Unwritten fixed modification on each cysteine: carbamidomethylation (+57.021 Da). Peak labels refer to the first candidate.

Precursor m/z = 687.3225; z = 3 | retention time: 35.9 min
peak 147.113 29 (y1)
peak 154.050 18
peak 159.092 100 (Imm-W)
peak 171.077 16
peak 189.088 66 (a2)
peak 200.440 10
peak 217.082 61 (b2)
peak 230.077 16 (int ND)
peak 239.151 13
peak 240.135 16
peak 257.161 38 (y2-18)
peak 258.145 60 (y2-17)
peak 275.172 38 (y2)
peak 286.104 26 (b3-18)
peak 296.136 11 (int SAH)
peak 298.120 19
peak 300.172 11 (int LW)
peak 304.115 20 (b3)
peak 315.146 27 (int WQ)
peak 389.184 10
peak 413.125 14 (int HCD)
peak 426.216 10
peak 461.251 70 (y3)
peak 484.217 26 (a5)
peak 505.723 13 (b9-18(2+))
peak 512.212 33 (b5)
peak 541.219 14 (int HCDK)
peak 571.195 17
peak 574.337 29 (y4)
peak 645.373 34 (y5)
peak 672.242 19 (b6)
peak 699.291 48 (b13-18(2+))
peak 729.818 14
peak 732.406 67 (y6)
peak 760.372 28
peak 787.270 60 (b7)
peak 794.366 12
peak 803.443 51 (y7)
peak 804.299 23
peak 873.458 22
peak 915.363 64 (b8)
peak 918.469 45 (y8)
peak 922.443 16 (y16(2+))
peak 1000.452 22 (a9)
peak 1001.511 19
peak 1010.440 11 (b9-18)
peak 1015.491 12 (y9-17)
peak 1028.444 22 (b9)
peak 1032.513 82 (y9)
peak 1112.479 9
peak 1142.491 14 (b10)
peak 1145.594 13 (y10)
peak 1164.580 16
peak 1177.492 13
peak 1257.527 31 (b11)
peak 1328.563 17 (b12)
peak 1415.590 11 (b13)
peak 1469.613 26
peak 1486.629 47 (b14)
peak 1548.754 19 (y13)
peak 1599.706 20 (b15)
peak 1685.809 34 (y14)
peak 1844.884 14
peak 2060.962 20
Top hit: SESAHCDKINDASALWQK [very high]
Formula: C86H134N26O31S; Intensity explained: 81%; Protein: Chaperone protein HtpG (htpG, A0AAE6M825); Precursor neutral mass: 2058.946 Da

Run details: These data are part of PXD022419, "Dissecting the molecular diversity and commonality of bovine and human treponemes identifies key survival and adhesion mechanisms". Conditions of this sample: organism: Treponema phagedenis; material: cell pellet. Proteins were digested with trypsin. Instrument for these spectra: Q Exactive.